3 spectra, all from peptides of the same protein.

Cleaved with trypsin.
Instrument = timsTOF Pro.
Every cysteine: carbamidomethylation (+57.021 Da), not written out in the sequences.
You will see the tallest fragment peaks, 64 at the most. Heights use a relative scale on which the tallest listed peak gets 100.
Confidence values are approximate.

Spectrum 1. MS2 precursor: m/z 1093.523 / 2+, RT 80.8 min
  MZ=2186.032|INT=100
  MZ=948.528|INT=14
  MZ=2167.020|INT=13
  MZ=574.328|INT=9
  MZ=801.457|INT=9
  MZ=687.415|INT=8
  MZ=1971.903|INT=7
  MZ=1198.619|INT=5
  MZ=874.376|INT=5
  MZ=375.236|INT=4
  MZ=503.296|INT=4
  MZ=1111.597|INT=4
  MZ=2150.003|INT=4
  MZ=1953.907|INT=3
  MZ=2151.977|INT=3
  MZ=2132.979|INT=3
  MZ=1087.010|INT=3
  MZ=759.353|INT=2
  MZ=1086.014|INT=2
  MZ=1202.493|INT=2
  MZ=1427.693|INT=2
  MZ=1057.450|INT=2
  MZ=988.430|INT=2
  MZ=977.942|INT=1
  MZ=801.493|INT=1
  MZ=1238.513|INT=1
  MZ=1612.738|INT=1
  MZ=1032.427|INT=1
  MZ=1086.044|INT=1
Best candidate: LTLDSDNDNSYFNLAQSLR (confidence 99%)
Explained peaks:
parent	2186.032
y8	948.528
y5	574.328
y7	801.457
y6	687.415
y17	1971.903
y10	1198.619
b8	874.376
y3	375.236
y4	503.296
y9	1111.597
y17-H2O	1953.907
b7	759.353
y12	1427.693
b10-H2O	1057.450
b9	988.430
y17-NH3^2+	977.942
b11	1238.513
b14	1612.738

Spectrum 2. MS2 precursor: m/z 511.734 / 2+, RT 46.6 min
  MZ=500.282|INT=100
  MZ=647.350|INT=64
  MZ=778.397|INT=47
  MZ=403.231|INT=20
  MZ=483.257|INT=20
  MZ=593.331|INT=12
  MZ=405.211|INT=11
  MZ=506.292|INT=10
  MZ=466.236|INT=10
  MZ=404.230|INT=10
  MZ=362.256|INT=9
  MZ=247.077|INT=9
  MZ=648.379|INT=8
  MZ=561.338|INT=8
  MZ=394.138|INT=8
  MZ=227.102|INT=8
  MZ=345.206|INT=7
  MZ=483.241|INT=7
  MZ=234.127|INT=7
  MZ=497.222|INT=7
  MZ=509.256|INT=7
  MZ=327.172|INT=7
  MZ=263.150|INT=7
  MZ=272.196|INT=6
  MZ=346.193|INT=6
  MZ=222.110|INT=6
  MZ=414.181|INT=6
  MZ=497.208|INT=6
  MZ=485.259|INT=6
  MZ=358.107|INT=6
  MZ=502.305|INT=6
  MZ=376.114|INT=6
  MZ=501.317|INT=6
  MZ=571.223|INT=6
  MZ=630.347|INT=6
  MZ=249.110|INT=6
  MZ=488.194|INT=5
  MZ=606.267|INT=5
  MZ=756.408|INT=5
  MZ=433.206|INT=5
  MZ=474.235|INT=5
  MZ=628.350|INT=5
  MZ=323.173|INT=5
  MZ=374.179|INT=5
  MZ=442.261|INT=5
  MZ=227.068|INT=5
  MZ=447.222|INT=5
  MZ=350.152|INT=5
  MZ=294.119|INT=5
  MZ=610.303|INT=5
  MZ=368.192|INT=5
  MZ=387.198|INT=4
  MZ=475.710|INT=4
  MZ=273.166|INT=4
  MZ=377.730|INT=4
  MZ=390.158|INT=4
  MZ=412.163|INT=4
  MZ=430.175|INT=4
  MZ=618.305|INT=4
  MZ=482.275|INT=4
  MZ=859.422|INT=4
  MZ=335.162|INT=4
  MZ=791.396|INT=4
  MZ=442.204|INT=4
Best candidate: EDMFPEVR (confidence 98%)
Explained peaks:
y4	500.282
y5	647.350
y6	778.397
y3	403.231
y4-NH3	483.257
internal-DM	247.077
internal-PE	227.102
b3-H2O	358.107
b3	376.114
b2-H2O	227.068
y7^2+	447.222
y4-H2O	482.275

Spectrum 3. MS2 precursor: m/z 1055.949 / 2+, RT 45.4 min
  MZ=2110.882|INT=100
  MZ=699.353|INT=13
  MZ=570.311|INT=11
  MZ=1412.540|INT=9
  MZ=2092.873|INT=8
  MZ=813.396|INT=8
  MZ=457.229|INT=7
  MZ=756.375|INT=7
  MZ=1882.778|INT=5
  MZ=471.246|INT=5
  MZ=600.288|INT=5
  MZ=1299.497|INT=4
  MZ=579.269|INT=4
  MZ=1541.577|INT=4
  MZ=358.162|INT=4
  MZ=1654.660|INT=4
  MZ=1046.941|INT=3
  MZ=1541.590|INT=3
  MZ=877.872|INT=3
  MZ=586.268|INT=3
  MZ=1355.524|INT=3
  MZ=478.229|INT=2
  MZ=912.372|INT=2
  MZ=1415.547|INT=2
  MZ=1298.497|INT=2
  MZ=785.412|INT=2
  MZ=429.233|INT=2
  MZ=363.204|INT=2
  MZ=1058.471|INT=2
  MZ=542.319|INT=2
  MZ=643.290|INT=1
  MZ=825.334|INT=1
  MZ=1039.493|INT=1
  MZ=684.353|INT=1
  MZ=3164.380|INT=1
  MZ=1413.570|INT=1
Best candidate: VEEVIEGGPECSDMTDSTR (confidence 99%)
Explained peaks:
parent	2110.882
b6	699.353
b5	570.311
y13	1412.540
b8	813.396
b4	457.229
b7	756.375
y17	1882.778
internal-EEVI	471.246
y5	579.269
b3	358.162
y15	1654.660
parent-H2O^2+	1046.941
y14	1541.590
y12	1355.524
y4	478.229
y8	912.372
y11	1298.497
a4	429.233
y3	363.204
a5	542.319
y7	825.334
b10	1039.493

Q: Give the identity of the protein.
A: Fibrinogen alpha chain (fga, A0A8C9XMM1, Sander lucioperca).

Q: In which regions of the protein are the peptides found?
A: LTLDSDNDNSYFNLAQSLR (112-130), EDMFPEVR (248-255), VEEVIEGGPECSDMTDSTR (380-398).

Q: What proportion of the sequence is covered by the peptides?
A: They account for 46 of the protein's 731 residues (6%).